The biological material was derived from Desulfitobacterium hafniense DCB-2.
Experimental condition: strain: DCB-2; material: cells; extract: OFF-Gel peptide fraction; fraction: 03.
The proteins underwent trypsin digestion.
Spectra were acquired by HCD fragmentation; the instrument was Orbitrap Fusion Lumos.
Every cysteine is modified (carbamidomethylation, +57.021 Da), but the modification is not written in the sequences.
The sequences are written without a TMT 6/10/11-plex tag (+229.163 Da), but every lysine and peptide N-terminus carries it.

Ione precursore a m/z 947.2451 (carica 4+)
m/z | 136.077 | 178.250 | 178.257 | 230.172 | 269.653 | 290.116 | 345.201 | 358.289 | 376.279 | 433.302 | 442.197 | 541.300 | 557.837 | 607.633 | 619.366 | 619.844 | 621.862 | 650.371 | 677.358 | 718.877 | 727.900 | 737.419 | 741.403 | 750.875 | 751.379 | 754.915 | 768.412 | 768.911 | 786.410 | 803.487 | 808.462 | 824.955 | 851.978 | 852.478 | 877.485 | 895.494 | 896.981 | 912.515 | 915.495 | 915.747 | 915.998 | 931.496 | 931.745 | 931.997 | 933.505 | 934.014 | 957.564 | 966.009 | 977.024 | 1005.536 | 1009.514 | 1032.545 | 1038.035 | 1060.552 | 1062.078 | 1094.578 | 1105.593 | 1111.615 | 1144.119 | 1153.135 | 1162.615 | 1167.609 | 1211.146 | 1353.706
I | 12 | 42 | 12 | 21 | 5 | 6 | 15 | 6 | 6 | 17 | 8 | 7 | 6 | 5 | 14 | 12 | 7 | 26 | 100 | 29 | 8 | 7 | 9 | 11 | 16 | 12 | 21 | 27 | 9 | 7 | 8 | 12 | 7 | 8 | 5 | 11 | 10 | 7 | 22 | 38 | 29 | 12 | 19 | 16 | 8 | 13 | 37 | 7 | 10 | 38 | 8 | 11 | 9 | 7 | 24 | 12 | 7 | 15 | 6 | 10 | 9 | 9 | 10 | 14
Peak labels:
376.279 y1 +K
433.302 y2 +G
619.366 y4 +GE
803.487 y6 +AL
957.564 y8 +PG
621.862 y10^2 +ER
345.201 b1 +D
912.515 b7
619.844 b10^2 +PTQ
1353.706 b11 +D
677.358 b11^2
750.875 b12^2 +M[Oxidation]
541.300 b3-17
737.419 b5-17
808.462 b6-17
895.494 b7-17
442.197 internal PTQD
136.077 imm Y
230.172 cleaved tag
751.379 b12^2 iso1
Suggested sequence: DGRPVASPTQDM[Oxidation]VLGSYYLTM[Oxidation]ERPGALGEGK
Probability: 90%
Modified residues: oxidation on M12 and oxidation on M21
Monoisotopic mass: 3784.9170 Da
Precursor error: +9.1 ppm
Matched intensity: 36%
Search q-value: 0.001
Protein match: DNA-directed RNA polymerase subunit beta' (rpoC, Q250N9)
Taxon: Desulfitobacterium hafniense
Measured neutral mass: 3784.951 Da